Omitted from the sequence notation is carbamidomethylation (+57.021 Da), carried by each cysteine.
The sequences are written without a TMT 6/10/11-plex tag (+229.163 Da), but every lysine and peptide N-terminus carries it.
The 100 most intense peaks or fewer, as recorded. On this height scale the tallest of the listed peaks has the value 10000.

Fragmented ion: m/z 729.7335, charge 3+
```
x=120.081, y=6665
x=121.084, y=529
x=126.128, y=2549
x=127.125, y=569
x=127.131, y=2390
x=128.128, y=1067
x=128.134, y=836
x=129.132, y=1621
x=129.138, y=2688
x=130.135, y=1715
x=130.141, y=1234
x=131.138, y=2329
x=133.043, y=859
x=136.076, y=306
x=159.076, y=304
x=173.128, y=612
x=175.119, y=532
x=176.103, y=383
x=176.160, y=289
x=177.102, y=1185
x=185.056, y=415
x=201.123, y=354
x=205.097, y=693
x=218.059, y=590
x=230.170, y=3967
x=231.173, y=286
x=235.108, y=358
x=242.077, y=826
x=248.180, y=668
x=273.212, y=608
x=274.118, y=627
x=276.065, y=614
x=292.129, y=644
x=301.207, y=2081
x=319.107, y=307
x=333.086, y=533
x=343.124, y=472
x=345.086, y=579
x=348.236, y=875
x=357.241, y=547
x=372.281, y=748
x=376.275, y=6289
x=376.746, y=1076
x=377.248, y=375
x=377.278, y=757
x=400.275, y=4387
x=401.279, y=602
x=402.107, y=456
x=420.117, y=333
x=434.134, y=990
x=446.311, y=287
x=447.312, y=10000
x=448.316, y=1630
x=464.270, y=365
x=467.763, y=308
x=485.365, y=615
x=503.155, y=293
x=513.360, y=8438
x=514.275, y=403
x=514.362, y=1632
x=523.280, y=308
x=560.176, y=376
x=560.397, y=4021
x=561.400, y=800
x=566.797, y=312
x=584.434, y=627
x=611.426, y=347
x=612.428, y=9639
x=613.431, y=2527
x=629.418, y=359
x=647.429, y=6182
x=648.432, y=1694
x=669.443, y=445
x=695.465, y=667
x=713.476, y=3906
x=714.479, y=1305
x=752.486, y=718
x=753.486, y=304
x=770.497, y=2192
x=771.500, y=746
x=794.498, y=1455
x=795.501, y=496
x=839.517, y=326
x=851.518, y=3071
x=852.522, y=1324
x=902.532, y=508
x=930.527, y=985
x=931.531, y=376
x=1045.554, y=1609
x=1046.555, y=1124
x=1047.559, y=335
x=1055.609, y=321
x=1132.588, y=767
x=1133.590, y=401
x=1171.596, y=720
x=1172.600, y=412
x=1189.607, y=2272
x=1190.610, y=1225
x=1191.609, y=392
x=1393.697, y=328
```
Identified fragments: [(120.081, "F immonium"), (121.084, "F immonium iso1"), (126.128, "reporter ion"), (127.125, "reporter ion"), (127.131, "reporter ion"), (128.128, "reporter ion"), (128.134, "reporter ion"), (129.132, "reporter ion"), (129.138, "reporter ion"), (130.135, "reporter ion"), (130.141, "reporter ion"), (131.138, "reporter ion"), (133.043, "C(cam) immonium"), (159.076, "internal TG"), (173.128, "internal VT-28"), (177.102, "internal GF-28"), (201.123, "internal VT"), (205.097, "internal GF"), (218.059, "internal GC"), (230.170, "whole tag"), (231.173, "whole tag iso1"), (235.108, "internal FS"), (273.212, "a1"), (274.118, "internal SGF-18"), (276.065, "internal CD"), (292.129, "internal SGF"), (301.207, "b1"), (319.107, "internal TGC"), (333.086, "internal GCD"), (372.281, "a2"), (376.275, "y1"), (377.278, "y1 iso1"), (400.275, "b2"), (401.279, "b2 iso1"), (420.117, "internal GCDS"), (434.134, "internal TGCD"), (447.312, "y2"), (448.316, "y2 iso1"), (485.365, "a3"), (513.360, "b3"), (514.362, "b3 iso1"), (560.397, "y3"), (561.400, "y3 iso1"), (584.434, "a4"), (612.428, "b4"), (613.431, "b4 iso1"), (629.418, "y4-18"), (647.429, "y4"), (648.432, "y4 iso1"), (695.465, "b5-18"), (713.476, "b5"), (714.479, "b5 iso1"), (752.486, "b6-18"), (753.486, "b6-18 iso1"), (770.497, "b6"), (771.500, "b6 iso1"), (794.498, "y5"), (795.501, "y5 iso1"), (851.518, "y6"), (852.522, "y6 iso1"), (902.532, "a7"), (930.527, "b7"), (931.531, "b7 iso1"), (1045.554, "b8"), (1046.555, "b8 iso1"), (1047.559, "b8 iso2"), (1055.609, "y8"), (1132.588, "b9"), (1133.590, "b9 iso1"), (1171.596, "b10-18"), (1172.600, "b10-18 iso1"), (1189.607, "b10"), (1190.610, "b10 iso1"), (1191.609, "b10 iso2"), (1393.697, "b12")]
Peptide: AVLVTGCDSGFGFSLAK
How sure: very high
Formula: C93[13C]8H161N21[15N]2O28S
Theoretical neutral mass: 2186.1811 Da
Explained intensity: 92%
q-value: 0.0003
Neutral mass: 2186.179 Da
Stretches of unproven order: none

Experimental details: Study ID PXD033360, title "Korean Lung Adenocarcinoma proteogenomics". The specimen is from Homo sapiens. Sample conditions: material: lung tissue; clinical group: never-smoker lung adenocarcinoma without EGFR or ALK alteration; extract: tryptic peptides, high-pH reversed-phase fraction, global proteome; fraction: 22. Protein cleavage by trypsin. Mass spectrometer: Q Exactive. Fragmentation method: HCD.